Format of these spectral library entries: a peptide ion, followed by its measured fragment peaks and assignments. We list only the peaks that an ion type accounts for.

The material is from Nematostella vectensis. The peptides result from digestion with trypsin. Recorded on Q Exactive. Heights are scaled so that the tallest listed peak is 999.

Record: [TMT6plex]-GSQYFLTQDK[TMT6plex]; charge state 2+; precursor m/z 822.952
mass=101.0709 i=28 ann=imm Q
mass=120.0805 i=39 ann=imm F
mass=136.0753 i=43 ann=imm Y
mass=230.1693 i=999 ann=intact tag
mass=259.1956 i=30 ann=a1
mass=287.1904 i=99 ann=b1
mass=346.2280 i=71 ann=a2
mass=359.2473 i=20 ann=y1-NH3
mass=362.2041 i=30 ann=int FLT
mass=374.2219 i=98 ann=b2
mass=376.2743 i=721 ann=y1
mass=474.2858 i=94 ann=a3
mass=491.3005 i=103 ann=y2
mass=502.2804 i=233 ann=b3
mass=619.3593 i=112 ann=y3
mass=637.3483 i=128 ann=a4
mass=665.3431 i=242 ann=b4
mass=720.4053 i=230 ann=y4
mass=784.4152 i=121 ann=a5
mass=812.4105 i=276 ann=b5
mass=833.4896 i=162 ann=y5
mass=897.5035 i=38 ann=a6
mass=925.4939 i=247 ann=b6
mass=980.5579 i=141 ann=y6
mass=1008.5220 i=26 ann=b7-H2O
mass=1026.5409 i=100 ann=b7
mass=1136.5857 i=19 ann=b8-H2O
mass=1143.6221 i=91 ann=y7
mass=1154.6002 i=61 ann=b8
mass=1269.6265 i=249 ann=b9
mass=1271.6664 i=28 ann=y8
mass=1358.7024 i=32 ann=y9
Posterior probability: 99%

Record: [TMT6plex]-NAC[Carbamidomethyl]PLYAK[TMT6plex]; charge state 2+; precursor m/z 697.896
mass=133.0425 i=18 ann=imm C(cam)
mass=136.0752 i=45 ann=imm Y
mass=183.1483 i=43 ann=int PL-CO
mass=211.1431 i=35 ann=int PL
mass=230.1692 i=999 ann=intact tag
mass=232.0737 i=22 ann=int AC[Carbamidomethyl]
mass=316.2167 i=91 ann=a1
mass=344.2115 i=399 ann=b1
mass=371.1736 i=46 ann=int C[Carbamidomethyl]PL
mass=374.2060 i=31 ann=int PLY
mass=376.2742 i=392 ann=y1
mass=387.2539 i=160 ann=a2
mass=415.2486 i=321 ann=b2
mass=445.2422 i=19 ann=int PLYA
mass=447.3112 i=322 ann=y2
mass=547.2838 i=314 ann=a3
mass=558.2515 i=29 ann=b3-NH3
mass=575.2786 i=498 ann=b3
mass=610.3734 i=315 ann=y3
mass=672.3307 i=42 ann=b4
mass=688.8881 i=57 ann=precursor-H2O^2
mass=689.3814 i=237 ann=precursor-NH3^2
mass=723.4568 i=80 ann=y4
mass=757.4196 i=108 ann=a5
mass=768.3870 i=14 ann=b5-NH3
mass=785.4138 i=230 ann=b5
mass=820.5090 i=659 ann=y5
mass=920.4824 i=78 ann=a6
mass=948.4766 i=194 ann=b6
mass=963.5093 i=17 ann=y6-NH3
mass=980.5391 i=164 ann=y6
mass=1019.5128 i=109 ann=b7
mass=1051.5768 i=131 ann=y7
Posterior probability: 99%

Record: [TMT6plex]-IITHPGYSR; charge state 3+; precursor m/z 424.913
mass=110.0711 i=999 ann=imm H
mass=112.0867 i=28 ann=imm R-NH3
mass=136.0751 i=55 ann=imm Y
mass=155.0808 i=94 ann=int PG
mass=158.0918 i=33 ann=y1-NH3
mass=175.1183 i=139 ann=y1
mass=193.0963 i=15 ann=int GY-CO
mass=221.0913 i=10 ann=int GY
mass=230.1693 i=169 ann=intact tag
mass=235.1182 i=10 ann=int HP
mass=245.1233 i=58 ann=y2-NH3
mass=262.1497 i=44 ann=y2
mass=308.1227 i=10 ann=int GYS
mass=315.2579 i=97 ann=a1
mass=318.1435 i=40 ann=int PGY
mass=338.7188 i=13 ann=b4-H2O^2
mass=343.2527 i=225 ann=b1
mass=349.6707 i=16 ann=y6-H2O^2
mass=405.1761 i=14 ann=int PGYS
mass=408.1859 i=16 ann=y3-NH3
mass=428.3415 i=26 ann=a2
mass=456.3365 i=258 ann=b2
mass=464.2246 i=11 ann=y4-H2O
mass=465.2075 i=23 ann=y4-NH3
mass=482.2340 i=371 ann=y4
mass=529.3887 i=38 ann=a3
mass=539.3735 i=121 ann=b3-H2O
mass=557.3836 i=337 ann=b3
mass=561.2766 i=20 ann=y5-H2O
mass=562.2584 i=43 ann=y5-NH3
mass=579.2862 i=704 ann=y5
mass=666.4467 i=78 ann=a4
mass=676.4303 i=15 ann=b4-H2O
mass=694.4412 i=47 ann=b4
mass=716.3445 i=11 ann=y6
Posterior probability: 99%

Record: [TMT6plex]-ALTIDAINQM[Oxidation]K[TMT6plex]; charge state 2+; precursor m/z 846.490
mass=101.0709 i=36 ann=imm Q
mass=230.1692 i=999 ann=intact tag
mass=273.2110 i=233 ann=a1
mass=301.2057 i=410 ann=b1
mass=376.2743 i=306 ann=y1
mass=386.2942 i=86 ann=a2
mass=414.2897 i=267 ann=b2
mass=459.3110 i=156 ann=y2-CH4SO
mass=487.3436 i=29 ann=a3
mass=497.3271 i=43 ann=b3-H2O
mass=515.3372 i=276 ann=b3
mass=523.3084 i=34 ann=y2
mass=587.3699 i=100 ann=y3-CH4SO
mass=600.4268 i=32 ann=a4
mass=610.4116 i=32 ann=b4-H2O
mass=628.4207 i=125 ann=b4
mass=701.4106 i=203 ann=y4-CH4SO
mass=743.4464 i=498 ann=b5
mass=765.4102 i=47 ann=y4
mass=885.5319 i=232 ann=y6-CH4SO
mass=899.5724 i=32 ann=a7
mass=927.5668 i=197 ann=b7
mass=949.5260 i=57 ann=y6
mass=1000.5598 i=183 ann=y7-CH4SO
mass=1041.6100 i=109 ann=b8
mass=1064.5597 i=42 ann=y7
mass=1113.6428 i=76 ann=y8-CH4SO
mass=1141.6720 i=30 ann=a9
mass=1169.6680 i=98 ann=b9
mass=1214.6864 i=154 ann=y9-CH4SO
mass=1278.6825 i=32 ann=y9
mass=1327.7715 i=106 ann=y10-CH4SO
mass=1391.7706 i=28 ann=y10
Posterior probability: 99%

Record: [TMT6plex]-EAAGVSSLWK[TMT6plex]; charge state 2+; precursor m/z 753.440
mass=159.0910 i=55 ann=imm W
mass=230.1691 i=999 ann=intact tag
mass=331.2162 i=138 ann=a1
mass=359.2110 i=254 ann=b1
mass=376.2741 i=387 ann=y1
mass=402.2539 i=56 ann=a2
mass=430.2480 i=209 ann=b2
mass=473.2909 i=53 ann=a3
mass=501.2847 i=164 ann=b3
mass=558.3057 i=199 ann=b4
mass=562.3521 i=218 ann=y2
mass=629.3792 i=94 ann=a5
mass=657.3740 i=159 ann=b5
mass=675.4372 i=81 ann=y3
mass=744.4127 i=103 ann=b6
mass=762.4674 i=87 ann=y4
mass=813.4267 i=81 ann=b7-H2O
mass=831.4347 i=121 ann=b7
mass=849.4987 i=199 ann=y5
mass=916.5242 i=41 ann=a8
mass=926.5099 i=88 ann=b8-H2O
mass=944.5215 i=116 ann=b8
mass=948.5666 i=36 ann=y6
mass=1005.5880 i=135 ann=y7
mass=1076.6288 i=95 ann=y8
mass=1102.6074 i=28 ann=a9
mass=1130.5997 i=67 ann=b9
mass=1147.6622 i=142 ann=y9
Posterior probability: 99%